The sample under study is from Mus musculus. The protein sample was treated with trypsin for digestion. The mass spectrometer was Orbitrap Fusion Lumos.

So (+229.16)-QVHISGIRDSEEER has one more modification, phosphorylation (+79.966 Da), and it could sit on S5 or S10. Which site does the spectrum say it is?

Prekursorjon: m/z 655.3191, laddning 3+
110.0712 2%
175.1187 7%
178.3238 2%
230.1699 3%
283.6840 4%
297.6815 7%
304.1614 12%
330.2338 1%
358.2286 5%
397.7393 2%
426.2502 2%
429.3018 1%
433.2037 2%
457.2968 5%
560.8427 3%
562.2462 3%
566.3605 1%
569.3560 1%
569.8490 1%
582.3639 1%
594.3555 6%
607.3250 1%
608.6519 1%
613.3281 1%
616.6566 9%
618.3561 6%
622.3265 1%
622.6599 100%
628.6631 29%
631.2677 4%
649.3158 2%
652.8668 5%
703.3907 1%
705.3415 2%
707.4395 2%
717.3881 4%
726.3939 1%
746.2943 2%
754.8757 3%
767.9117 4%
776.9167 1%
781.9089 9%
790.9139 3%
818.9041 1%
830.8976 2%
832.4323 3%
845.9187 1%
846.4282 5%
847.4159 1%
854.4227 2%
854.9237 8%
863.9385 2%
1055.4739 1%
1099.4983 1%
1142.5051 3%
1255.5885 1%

The site is S10, that is, (+229.16)-QVHISGIRDS(+79.97)EEER. Judged by b6++ at 426.2502, b8++ at 560.8427 and b9++ at 618.3561, the fit is to S10 and not to S5.

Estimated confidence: near certain
Marked peaks: [(175.1187, "y1"), (304.1614, "y2"), (433.2037, "y3"), (562.2462, "y4"), (358.2286, "b1"), (457.2968, "b2"), (594.3555, "b3"), (297.6815, "b3++"), (707.4395, "b4"), (397.7393, "b5++"), (426.2502, "b6++"), (560.8427, "b8++"), (618.3561, "b9++"), (830.8976, "b12++"), (631.2677, "y5-H3PO4"), (746.2943, "y6-H3PO4"), (705.3415, "y12-H3PO4++"), (754.8757, "y13-H3PO4++"), (652.8668, "b10-H3PO4++"), (717.3881, "b11-H3PO4++"), (781.9089, "b12-H3PO4++"), (846.4282, "b13-H3PO4++"), (330.2338, "a1"), (429.3018, "a2"), (566.3605, "a3"), (622.6599, "precursor-H3PO4+++"), (649.3158, "precursor-H2O+++"), (110.0712, "immonium H"), (230.1699, "whole tag")]